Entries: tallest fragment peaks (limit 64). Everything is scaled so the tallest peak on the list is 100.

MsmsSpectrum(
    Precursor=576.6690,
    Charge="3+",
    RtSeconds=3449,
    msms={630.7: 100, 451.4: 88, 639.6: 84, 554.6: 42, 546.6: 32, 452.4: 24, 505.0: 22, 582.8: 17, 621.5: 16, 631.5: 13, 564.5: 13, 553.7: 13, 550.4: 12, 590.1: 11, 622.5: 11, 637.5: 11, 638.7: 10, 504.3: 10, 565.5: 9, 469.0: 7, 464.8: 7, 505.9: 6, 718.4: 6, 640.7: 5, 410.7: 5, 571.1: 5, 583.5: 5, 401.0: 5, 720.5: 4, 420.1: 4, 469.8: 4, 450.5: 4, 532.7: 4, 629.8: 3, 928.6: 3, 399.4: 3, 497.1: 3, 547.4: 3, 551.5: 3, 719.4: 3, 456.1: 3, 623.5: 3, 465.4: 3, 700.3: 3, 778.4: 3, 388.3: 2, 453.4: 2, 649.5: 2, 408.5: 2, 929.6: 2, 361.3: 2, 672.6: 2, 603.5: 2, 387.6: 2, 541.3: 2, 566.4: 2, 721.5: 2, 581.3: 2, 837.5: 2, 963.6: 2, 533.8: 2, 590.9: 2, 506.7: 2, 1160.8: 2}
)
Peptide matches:
1) (+304.21)-DPNSPLYSVK(+304.21) 0.99
Chemical formula: C66[13C]14H128N14[15N]4O23
Precursor mass error: +5.8 ppm
Share of listed intensity explained: 56%
Neutral mass: 1726.985 Da
Residues whose order the peaks leave open: D1-S4, P5-L6
Fragment assignments: {"b9-H2O++": 630.7, "y1+": 451.4, "b9++": 639.6, "b7++": 546.6, "y1+ 13C": 452.4, "y2+": 550.4, "b8++": 590.1, "y3+": 637.5, "b4+": 718.4, "b6+": 928.6, "y2+ 13C": 551.5, "b4+ 13C": 719.4, "b6+ 13C": 929.6}

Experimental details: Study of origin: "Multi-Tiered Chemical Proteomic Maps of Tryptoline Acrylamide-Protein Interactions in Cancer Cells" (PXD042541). The biological material was derived from Homo sapiens. The sample: strain: Ramos; material: cells. The digest was prepared with trypsin. Method used for fragmentation: CID. MS2 resolution: low (0.5 m/z tolerance).